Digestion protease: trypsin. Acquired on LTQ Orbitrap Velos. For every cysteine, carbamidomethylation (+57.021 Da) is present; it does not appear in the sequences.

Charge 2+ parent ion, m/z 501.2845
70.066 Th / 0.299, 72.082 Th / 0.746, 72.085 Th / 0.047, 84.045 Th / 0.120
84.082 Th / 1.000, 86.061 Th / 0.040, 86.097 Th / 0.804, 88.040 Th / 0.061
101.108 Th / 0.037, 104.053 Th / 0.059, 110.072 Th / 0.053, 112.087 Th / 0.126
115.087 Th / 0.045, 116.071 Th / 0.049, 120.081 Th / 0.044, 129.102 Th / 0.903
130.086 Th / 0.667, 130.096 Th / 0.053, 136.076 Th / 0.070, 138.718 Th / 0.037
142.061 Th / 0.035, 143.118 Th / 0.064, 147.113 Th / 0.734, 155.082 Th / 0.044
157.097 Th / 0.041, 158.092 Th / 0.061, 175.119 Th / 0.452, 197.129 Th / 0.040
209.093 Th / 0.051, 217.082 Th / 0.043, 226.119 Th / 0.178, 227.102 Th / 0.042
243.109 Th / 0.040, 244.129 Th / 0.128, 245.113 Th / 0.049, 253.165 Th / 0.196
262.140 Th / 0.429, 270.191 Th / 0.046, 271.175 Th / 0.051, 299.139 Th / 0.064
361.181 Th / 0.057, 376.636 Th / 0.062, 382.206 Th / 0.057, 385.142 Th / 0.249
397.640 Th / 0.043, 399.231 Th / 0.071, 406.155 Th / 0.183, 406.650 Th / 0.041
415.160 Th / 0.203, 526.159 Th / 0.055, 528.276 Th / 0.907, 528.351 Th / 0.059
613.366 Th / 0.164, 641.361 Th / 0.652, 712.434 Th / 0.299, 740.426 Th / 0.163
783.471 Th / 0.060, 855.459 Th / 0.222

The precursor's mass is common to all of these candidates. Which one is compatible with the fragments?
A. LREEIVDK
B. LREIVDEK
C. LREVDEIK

A

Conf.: 0.99
Marked peaks:
84.082: Imm-K-NH3
528.276: b4
129.102: y1-H2O
86.097: Imm-L/I
72.082: Imm-V
147.113: y1
130.086: y1-NH3
641.361: b5
262.140: y2
712.434: a6
855.459: b7
253.165: b2-NH3
613.366: a5
740.426: b6
244.129: y2-H2O
112.087: Imm-R-NH3
84.045: Imm-E-H2O
399.231: b3
88.040: Imm-D
382.206: b3-NH3
245.113: y2-NH3
270.191: b2
101.108: Imm-K